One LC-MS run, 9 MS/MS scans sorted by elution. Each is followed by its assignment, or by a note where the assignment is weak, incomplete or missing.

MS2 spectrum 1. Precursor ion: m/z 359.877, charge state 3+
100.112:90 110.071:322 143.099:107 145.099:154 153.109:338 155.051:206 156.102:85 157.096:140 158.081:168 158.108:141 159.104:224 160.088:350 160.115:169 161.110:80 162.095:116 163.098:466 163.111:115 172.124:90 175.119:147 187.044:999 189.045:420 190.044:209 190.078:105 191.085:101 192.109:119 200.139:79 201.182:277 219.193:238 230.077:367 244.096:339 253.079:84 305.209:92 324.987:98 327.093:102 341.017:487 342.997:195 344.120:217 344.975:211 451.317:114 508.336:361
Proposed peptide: DNNLLGK(itraq8), probability 55%; or other, probability 45%
Neutral mass: 1076.609 Da
Marked peaks:
230.077	b(2)+
508.336	y(2)+
344.120	b(3)+
451.317	y(1)+
327.093	b(3)-NH3+

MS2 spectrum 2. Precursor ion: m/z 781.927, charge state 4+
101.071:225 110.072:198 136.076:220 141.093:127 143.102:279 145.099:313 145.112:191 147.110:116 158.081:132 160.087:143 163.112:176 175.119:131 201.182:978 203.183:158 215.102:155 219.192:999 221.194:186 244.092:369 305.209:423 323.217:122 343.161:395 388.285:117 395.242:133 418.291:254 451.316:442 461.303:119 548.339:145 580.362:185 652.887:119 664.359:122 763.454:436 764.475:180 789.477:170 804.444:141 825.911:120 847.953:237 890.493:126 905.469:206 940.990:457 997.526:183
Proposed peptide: VDQIK(itraq8)DQIADSSSEYEK(itraq8)EK(itraq8), probability 99%
Calculated mass: 3123.6704 Da; Share of listed intensity explained: 33%; Neutral mass: 3123.679 Da; Order taken from the database: V1-D2, K5-Q7, S12-E14, Y15-K17
Marked peaks:
940.990	y(11)++
451.316	y(1)+
343.161	b(3)+
847.953	y(9)++
101.071	immonium Q
136.076	immonium Y
905.469	y(10)++
580.362	y(2)+
997.526	y(12)++
789.477	int DQIK(itraq8)
215.102	b(2)+
804.444	y(8)++
890.493	y(15)+++
652.887	y(5)++

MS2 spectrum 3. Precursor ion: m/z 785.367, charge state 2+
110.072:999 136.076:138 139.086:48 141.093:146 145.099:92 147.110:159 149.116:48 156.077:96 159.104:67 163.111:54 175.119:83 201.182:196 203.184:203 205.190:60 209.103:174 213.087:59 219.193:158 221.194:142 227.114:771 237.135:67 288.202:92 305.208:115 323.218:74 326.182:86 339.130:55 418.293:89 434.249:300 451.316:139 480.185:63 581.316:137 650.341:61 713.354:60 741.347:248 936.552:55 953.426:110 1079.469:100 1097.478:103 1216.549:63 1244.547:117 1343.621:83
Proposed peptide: (itraq8)-EFC(cam)PDGSFVHA, probability 99%
Calculated mass: 1568.7236 Da; Share of listed intensity explained: 61%; Protein: Vitelline membrane outer layer 1-like protein (C7M84_007384, A0A3R7PJR9); Taxon: Penaeus vannamei; Neutral mass: 1568.719 Da; Order taken from the database: P4-D5, G6-S7, H10-A11
Marked peaks:
110.072	immonium H
227.114	y(2)+
434.249	b(1)+
741.347	b(3)+
209.103	y(2)-H2O+
581.316	b(2)+
1244.547	b(8)+
305.208	tag ion
953.426	b(5)+
1097.478	b(7)+
1079.469	b(7)-H2O+
326.182	y(3)+
1343.621	b(9)+
237.135	int VH
1216.549	a(8)+
713.354	a(3)+
213.087	int PD

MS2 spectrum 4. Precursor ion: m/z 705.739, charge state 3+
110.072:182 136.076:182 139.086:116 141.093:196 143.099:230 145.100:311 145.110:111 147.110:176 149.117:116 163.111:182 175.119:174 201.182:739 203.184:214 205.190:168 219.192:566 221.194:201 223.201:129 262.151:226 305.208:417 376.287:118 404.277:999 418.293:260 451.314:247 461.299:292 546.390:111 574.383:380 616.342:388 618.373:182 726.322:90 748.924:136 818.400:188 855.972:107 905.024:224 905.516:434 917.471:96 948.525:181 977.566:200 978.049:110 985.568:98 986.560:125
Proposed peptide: (itraq8)-VVDK(itraq8)FVGLQEESR with an M+1 precursor, probability 99%
Calculated mass: 2113.1993 Da; Share of listed intensity explained: 23%; Protein: Thioredoxin 2 (C7M84_002806, A0A423TPU1); Taxon: Penaeus vannamei; Neutral mass: 2114.195 Da (M+1 peak); Order taken from the database: V2-D3, K4-F5, G7-E11
Marked peaks:
404.277	b(1)+
262.151	y(2)+
818.400	y(7)+
618.373	b(3)+
175.119	y(1)+
748.924	y(10)++
376.287	a(1)+
855.972	y(12)++
917.471	y(8)+

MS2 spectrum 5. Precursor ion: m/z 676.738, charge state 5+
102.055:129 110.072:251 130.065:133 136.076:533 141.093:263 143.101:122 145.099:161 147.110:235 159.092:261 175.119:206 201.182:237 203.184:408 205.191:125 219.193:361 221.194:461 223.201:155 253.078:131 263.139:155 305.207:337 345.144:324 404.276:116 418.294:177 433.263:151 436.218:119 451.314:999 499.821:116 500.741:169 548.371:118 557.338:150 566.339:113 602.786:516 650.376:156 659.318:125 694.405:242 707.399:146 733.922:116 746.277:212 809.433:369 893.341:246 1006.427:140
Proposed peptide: (itraq8)-QHWDEFGISN(deam)GADGFNWDDK(itraq8)K(itraq8), probability 80%; or (itraq8)-QHWDEFGISNGADGFNWDDK(itraq8)K(itraq8) with an M+1 precursor, probability 5%; or other, probability 15%
A deamidated peptide is hard to tell from a heavier isotope of the unmodified one.
Protein: cellulase (C7M84_008221, A0A3R7MDC4); Taxon: Penaeus vannamei; Neutral mass: 3378.654 Da
Marked peaks, assuming the first:
451.314	y(1)+
602.786	b(7)++
809.433	y(8)++
159.092	immonium W
110.072	immonium H
500.741	b(5)++
650.376	y(5)++
433.263	b(1)+
557.338	y(4)++
707.399	y(6)++
102.055	immonium E
659.318	b(8)++
436.218	b(4)++
499.821	y(3)++

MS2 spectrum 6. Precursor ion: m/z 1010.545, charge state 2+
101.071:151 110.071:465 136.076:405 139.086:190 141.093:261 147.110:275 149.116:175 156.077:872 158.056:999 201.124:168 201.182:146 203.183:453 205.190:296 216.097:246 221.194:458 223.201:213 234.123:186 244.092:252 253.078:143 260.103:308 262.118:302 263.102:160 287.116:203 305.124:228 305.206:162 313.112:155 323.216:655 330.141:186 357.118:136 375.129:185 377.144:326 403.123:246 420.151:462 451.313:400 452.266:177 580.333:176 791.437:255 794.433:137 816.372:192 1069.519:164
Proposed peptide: (itraq8)-FQVDEN(deam)DGFLVK(itraq8), probability 20%; or (itraq8)-FQVDENDGFLVK(itraq8) with an M+1 precursor, probability 10%; or other, probability 70%
A deamidated peptide is hard to tell from a heavier isotope of the unmodified one.
Neutral mass: 2019.075 Da
Marked peaks, assuming the first:
451.313	y(1)+
580.333	b(2)+
101.071	immonium Q
794.433	b(4)+

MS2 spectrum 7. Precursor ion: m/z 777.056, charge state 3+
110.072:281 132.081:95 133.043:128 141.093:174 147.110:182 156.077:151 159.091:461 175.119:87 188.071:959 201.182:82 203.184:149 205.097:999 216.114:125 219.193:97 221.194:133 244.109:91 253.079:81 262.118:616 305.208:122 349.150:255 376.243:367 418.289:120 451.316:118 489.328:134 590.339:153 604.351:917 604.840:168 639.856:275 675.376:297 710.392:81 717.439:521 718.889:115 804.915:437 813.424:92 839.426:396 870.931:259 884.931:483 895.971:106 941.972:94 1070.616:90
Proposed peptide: (itraq8)-AIDIPAQGHAASGDC(cam)IVSGW, probability 99%
Calculated mass: 2328.1475 Da; Share of listed intensity explained: 62%; Neutral mass: 2328.146 Da; Order taken from the database: P5-G8, H9-A10, G13-D14, I16-V17
Marked peaks:
205.097	y(1)+
604.351	b(3)+
262.118	y(2)+
717.439	b(4)+
884.931	b(15)++
159.091	immonium W
804.915	b(14)++
376.243	b(1)+
675.376	b(11)++
110.072	immonium H
639.856	b(10)++
349.150	y(3)+
489.328	b(2)+
133.043	immonium C(cam)
718.889	b(12)++
244.109	y(2)-H2O+
1070.616	b(8)+
710.392	b(12)-NH3++

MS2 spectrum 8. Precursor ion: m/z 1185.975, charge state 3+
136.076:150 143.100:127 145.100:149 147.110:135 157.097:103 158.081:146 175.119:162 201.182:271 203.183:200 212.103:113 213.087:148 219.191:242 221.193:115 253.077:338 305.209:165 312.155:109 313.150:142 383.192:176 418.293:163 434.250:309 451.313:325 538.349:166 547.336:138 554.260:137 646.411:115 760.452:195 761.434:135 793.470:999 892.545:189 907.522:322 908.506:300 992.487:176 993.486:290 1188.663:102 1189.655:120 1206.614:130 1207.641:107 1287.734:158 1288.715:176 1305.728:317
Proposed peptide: (itraq8)-LEVNFPTTVPSQSTAPNVAIYEVPSASK(itraq8) with an M+1 precursor, probability 50%; or (itraq8)-LEVNFPTTVPSQSTAPN(deam)VAIYEVPSASK(itraq8), probability 20%; or (itraq8)-LEVN(deam)FPTTVPSQSTAPNVAIYEVPSASK(itraq8), probability 20%; or other, probability 10%
A deamidated peptide is hard to tell from a heavier isotope of the unmodified one.
Protein: Putative basement membrane-specific heparan sulfate proteoglycan core protein isoform X11 (C7M84_005268, A0A3R7SUV3); Taxon: Penaeus vannamei; Neutral mass: 3554.903 Da (M+1 peak)
Marked peaks, assuming the first:
793.470	y(5)+
451.313	y(1)+
907.522	b(5)+
1305.728	b(9)+
760.452	b(4)+
892.545	y(6)+
1288.715	b(9)-NH3+
538.349	y(2)+
418.293	b(1)+
1287.734	b(9)-H2O+
136.076	immonium Y
313.150	int PSQ
547.336	b(2)+
1189.655	b(8)-NH3+
646.411	b(3)+
212.103	int PN
1188.663	b(8)-H2O+

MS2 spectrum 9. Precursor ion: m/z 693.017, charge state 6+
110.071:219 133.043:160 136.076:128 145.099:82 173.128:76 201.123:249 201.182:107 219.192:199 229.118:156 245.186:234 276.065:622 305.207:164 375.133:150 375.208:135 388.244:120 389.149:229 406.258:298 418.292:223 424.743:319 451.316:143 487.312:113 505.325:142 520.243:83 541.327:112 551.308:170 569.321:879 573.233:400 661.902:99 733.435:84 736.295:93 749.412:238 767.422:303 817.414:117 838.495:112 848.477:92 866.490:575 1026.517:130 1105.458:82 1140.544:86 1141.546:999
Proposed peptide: (itraq8)-LSLDTN(deam)GC(cam)IYK(itraq8)GTAIHELMHAIGFYHEHC(cam)R, probability 50%; or (itraq8)-LSLDTNGC(cam)IYK(itraq8)GTAIHELMHAIGFYHEHC(cam)R with an M+1 precursor, probability 10%; or other, probability 40%
A deamidated peptide is hard to tell from a heavier isotope of the unmodified one.
Neutral mass: 4152.058 Da
Marked peaks, assuming the first:
418.292	b(1)+
110.071	immonium H
133.043	immonium C(cam)
505.325	b(2)+
136.076	immonium Y
487.312	b(2)-H2O+
733.435	b(4)+
1105.458	y(8)+

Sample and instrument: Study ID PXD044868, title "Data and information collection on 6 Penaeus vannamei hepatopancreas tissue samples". Species sampled: Penaeus vannamei. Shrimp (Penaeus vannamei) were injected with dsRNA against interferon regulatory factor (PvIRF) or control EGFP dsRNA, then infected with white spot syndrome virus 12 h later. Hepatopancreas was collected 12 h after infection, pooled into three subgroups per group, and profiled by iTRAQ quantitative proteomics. The sample: material: hepatopancreas; treatment: white spot syndrome virus infection; time: 12 h post infection. Digestion enzyme: trypsin. The mass spectrometer used for acquisition was Q Exactive HF.